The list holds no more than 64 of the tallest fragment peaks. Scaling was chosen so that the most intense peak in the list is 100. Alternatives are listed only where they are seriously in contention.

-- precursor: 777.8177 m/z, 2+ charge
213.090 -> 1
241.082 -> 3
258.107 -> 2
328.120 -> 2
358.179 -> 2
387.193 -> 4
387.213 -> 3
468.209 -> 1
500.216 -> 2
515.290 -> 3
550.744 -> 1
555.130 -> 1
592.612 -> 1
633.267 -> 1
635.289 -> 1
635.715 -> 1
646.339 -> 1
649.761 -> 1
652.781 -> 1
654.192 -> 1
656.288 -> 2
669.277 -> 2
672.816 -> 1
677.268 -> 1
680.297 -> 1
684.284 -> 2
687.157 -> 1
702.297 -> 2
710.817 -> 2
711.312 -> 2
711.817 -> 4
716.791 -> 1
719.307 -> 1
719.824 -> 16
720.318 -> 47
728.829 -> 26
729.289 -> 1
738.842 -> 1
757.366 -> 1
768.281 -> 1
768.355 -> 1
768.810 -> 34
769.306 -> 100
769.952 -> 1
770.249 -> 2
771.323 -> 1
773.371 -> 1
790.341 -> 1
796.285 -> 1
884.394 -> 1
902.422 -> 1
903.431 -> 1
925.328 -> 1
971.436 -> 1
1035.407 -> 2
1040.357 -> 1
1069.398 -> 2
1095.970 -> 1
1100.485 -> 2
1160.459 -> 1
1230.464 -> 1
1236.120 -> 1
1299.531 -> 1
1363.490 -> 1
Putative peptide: QEVES(ph)EEEKPDR - 0.99
PTMs: phosphorylation on S5
Mass error: -2.5 ppm
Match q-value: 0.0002
From protein: Cysteine-rich protein 2-binding protein (KAT14, Q9H8E8)
Residues: 412-423
Species: Homo sapiens
Measured neutral mass: 1553.621 Da
Order not shown by the fragments: Q1-E2, V3-E4, P10-R12
What each peak is:
213.090 -> 1 = ?
241.082 -> 3 = b2-NH3
258.107 -> 2 = b2
328.120 -> 2 = ?
358.179 -> 2 = ?
387.193 -> 4 = y3
387.213 -> 3 = ?
468.209 -> 1 = b4-H2O
500.216 -> 2 = ?
515.290 -> 3 = y4
550.744 -> 1 = y9-H3PO4++
555.130 -> 1 = int ES(ph)EE
592.612 -> 1 = ?
633.267 -> 1 = ?
635.289 -> 1 = ?
635.715 -> 1 = ?
646.339 -> 1 = ?
649.761 -> 1 = ?
652.781 -> 1 = ?
654.192 -> 1 = ?
656.288 -> 2 = ?
669.277 -> 2 = ?
672.816 -> 1 = ?
677.268 -> 1 = ?
680.297 -> 1 = ?
684.284 -> 2 = b6-H3PO4
687.157 -> 1 = ?
702.297 -> 2 = ?
710.817 -> 2 = ?
711.312 -> 2 = ?
711.817 -> 4 = ?
716.791 -> 1 = ?
719.307 -> 1 = ?
719.824 -> 16 = ?
720.318 -> 47 = ?
728.829 -> 26 = precursor-H3PO4++
729.289 -> 1 = ?
738.842 -> 1 = ?
757.366 -> 1 = ?
768.281 -> 1 = ?
768.355 -> 1 = ?
768.810 -> 34 = precursor-H2O++
769.306 -> 100 = precursor-NH3++
769.952 -> 1 = ?
770.249 -> 2 = ?
771.323 -> 1 = ?
773.371 -> 1 = y6
790.341 -> 1 = ?
796.285 -> 1 = ?
884.394 -> 1 = y7-H2O
902.422 -> 1 = y7
903.431 -> 1 = y7 isotope
925.328 -> 1 = ?
971.436 -> 1 = y8-H3PO4
1035.407 -> 2 = ?
1040.357 -> 1 = b8
1069.398 -> 2 = y8
1095.970 -> 1 = ?
1100.485 -> 2 = y9-H3PO4
1160.459 -> 1 = ?
1230.464 -> 1 = ?
1236.120 -> 1 = ?
1299.531 -> 1 = ?
1363.490 -> 1 = b11-NH3

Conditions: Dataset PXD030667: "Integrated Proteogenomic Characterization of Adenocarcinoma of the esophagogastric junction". The material is from Homo sapiens. Protease for the digest: trypsin. Data acquired on autoflex.